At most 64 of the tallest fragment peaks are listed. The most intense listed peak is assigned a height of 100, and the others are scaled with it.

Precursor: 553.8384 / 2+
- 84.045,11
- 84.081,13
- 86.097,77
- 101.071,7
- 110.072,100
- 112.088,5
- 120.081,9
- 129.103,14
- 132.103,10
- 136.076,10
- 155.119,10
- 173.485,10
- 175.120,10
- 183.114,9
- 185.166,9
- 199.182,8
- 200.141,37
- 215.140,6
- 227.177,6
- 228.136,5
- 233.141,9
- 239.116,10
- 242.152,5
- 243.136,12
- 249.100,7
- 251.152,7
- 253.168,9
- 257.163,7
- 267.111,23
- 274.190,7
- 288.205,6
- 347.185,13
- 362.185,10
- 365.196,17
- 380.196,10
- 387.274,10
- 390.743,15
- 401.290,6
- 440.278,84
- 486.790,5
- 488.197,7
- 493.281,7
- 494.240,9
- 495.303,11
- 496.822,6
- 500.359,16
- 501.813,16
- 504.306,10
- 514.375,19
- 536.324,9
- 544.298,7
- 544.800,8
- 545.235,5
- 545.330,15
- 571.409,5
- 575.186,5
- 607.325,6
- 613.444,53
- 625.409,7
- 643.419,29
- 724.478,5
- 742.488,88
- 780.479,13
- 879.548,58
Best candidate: NLHELILRV
P(correct): 0.99
Molecular formula: C50H87N15O13; Calculated mass: 1105.6608 Da; Share of listed intensity explained: 71%; Bond coverage: 8 of 8; Organism: Homo sapiens
Assignments:
- 84.045,11 = Imm-E-H2O
- 84.081,13 = ?
- 86.097,77 = Imm-L/I
- 101.071,7 = ?
- 110.072,100 = Imm-H
- 112.088,5 = Imm-R-NH3
- 120.081,9 = ?
- 129.103,14 = ?
- 132.103,10 = ?
- 136.076,10 = ?
- 155.119,10 = ?
- 173.485,10 = ?
- 175.120,10 = ?
- 183.114,9 = ?
- 185.166,9 = ?
- 199.182,8 = int(LI-CO)
- 200.141,37 = a2
- 215.140,6 = int(EL-CO)
- 227.177,6 = int(LI)
- 228.136,5 = b2
- 233.141,9 = ?
- 239.116,10 = int(HE-CO)
- 242.152,5 = ?
- 243.136,12 = int(EL)
- 249.100,7 = int(HE-H2O)
- 251.152,7 = int(LH)
- 253.168,9 = ?
- 257.163,7 = y2-NH3
- 267.111,23 = int(HE)
- 274.190,7 = y2
- 288.205,6 = ?
- 347.185,13 = b3-H2O
- 362.185,10 = int(LHE-H2O)
- 365.196,17 = b3
- 380.196,10 = int(LHE)
- 387.274,10 = y3
- 390.743,15 = ?
- 401.290,6 = ?
- 440.278,84 = y7++
- 486.790,5 = b8-NH3++
- 488.197,7 = ?
- 493.281,7 = int(LHEL)
- 494.240,9 = b4
- 495.303,11 = b8++
- 496.822,6 = y8++
- 500.359,16 = y4
- 501.813,16 = ?
- 504.306,10 = ?
- 514.375,19 = ?
- 536.324,9 = ?
- 544.298,7 = ?
- 544.800,8 = ?
- 545.235,5 = ?
- 545.330,15 = parent-NH3++
- 571.409,5 = ?
- 575.186,5 = ?
- 607.325,6 = b5
- 613.444,53 = y5
- 625.409,7 = ?
- 643.419,29 = ?
- 724.478,5 = y6-H2O
- 742.488,88 = y6
- 780.479,13 = ?
- 879.548,58 = y7

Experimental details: The sample was sourced from Homo sapiens. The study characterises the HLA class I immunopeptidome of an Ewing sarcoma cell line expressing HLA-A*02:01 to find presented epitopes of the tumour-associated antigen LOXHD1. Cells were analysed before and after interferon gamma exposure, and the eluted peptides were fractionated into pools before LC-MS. No protease was used to prepare these peptides. Mass spectrometer: Orbitrap Fusion. Fragmentation method: HCD.